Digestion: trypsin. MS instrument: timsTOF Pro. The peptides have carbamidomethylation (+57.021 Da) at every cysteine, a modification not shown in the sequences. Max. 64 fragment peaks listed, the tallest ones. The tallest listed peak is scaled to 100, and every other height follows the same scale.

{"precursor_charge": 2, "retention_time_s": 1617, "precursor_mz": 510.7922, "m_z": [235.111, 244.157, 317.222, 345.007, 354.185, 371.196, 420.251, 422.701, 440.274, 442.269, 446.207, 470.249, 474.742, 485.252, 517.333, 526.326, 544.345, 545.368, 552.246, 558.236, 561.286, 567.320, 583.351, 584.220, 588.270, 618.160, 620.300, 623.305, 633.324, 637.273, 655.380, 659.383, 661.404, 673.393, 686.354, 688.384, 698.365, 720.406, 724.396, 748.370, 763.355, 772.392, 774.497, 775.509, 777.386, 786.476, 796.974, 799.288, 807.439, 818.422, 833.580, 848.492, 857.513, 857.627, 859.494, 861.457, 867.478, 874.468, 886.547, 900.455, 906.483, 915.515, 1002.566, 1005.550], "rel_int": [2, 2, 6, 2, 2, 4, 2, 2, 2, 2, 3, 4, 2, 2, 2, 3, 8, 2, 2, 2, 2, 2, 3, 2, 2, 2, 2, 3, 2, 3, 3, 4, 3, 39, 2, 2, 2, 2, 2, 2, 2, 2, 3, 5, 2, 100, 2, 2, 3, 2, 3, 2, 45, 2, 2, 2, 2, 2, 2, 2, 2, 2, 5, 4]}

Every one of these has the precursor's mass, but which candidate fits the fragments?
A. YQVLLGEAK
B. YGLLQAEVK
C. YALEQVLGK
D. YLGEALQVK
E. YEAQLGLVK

Answer: C (YALEQVLGK). Matched b and y ions by option: 2 for A, 2 for B, 7 for C, 2 for D and 2 for E.

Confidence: confident, 99%
Identified fragments: [(235.111, "b2"), (317.222, "y3"), (371.196, "internal LEQ"), (420.251, "y8-H2O 2+"), (544.345, "y5"), (588.270, "b5-NH3"), (655.380, "y6-H2O"), (673.393, "y6"), (686.354, "b6-H2O"), (786.476, "y7"), (857.513, "y8"), (874.468, "b8")]